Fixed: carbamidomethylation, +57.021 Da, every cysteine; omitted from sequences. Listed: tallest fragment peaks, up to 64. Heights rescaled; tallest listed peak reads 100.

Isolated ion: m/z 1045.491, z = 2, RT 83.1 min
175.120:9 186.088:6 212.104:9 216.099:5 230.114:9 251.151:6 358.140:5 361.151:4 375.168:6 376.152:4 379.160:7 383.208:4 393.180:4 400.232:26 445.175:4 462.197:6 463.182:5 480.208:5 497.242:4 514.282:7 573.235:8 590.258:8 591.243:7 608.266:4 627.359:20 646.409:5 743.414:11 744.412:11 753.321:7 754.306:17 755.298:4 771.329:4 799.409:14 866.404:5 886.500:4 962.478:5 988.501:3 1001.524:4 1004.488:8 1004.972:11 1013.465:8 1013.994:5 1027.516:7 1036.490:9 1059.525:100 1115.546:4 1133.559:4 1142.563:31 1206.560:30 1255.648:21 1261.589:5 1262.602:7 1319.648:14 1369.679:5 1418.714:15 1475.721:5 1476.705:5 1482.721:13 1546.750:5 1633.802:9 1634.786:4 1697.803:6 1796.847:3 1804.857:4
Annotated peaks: y1 +R 175.12; y4 +PGA 400.23; y5 +N 514.28; y6 +L 627.36; y8 +GD 799.41; y9 +Y 962.48; y10 +P 1059.53; y11 +M[+15.9949] 1206.56; y12 +I 1319.65; y13 +Y 1482.72; y15 +SQ 1697.80; b2 +QT 230.11; b3 +Y 393.18; b4 +S 480.21; b5 +Q 608.27; b6 +Y 771.33; y4-NH3 383.21; y5-NH3 497.24; y11-CH4SO 1142.56; y12-CH4SO 1255.65; y13-CH4SO 1418.71; y15-CH4SO 1633.80; b2-H2O 212.10; b3-H2O 375.17; b3-NH3 376.15; b4-H2O 462.20; b4-NH3 463.18; b5-H2O 590.26; b5-NH3 591.24; b6-H2O 753.32; b6-NH3 754.31; b7-H2O 866.40; prec-H2O++ 1036.49; internal-SQ 216.10; internal-YSQ-H2O 361.15; internal-YSQ 379.16
Proposed sequence: QTYSQYIM[+15.9949]PYGDLNPGAR
Est. probability: 0.99
Modifications: oxidation on M8
Elemental formula: C92H136N24O30S
Calculated monoisotopic mass: 2088.9575 Da
Share of listed intensity explained: 74%
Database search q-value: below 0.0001
Observed mass: 2088.967 Da
Residues the ladder does not order: Q1-T2, G11-D12, P15-A17

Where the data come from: The sample material stems from Bombyx mori. Sample conditions: material: whole animal; time: pupa, day 3 post-pupation; stage: pupa. The proteins were cleaved with trypsin. Instrument and fragmentation method: Orbitrap Exploris 480, HCD.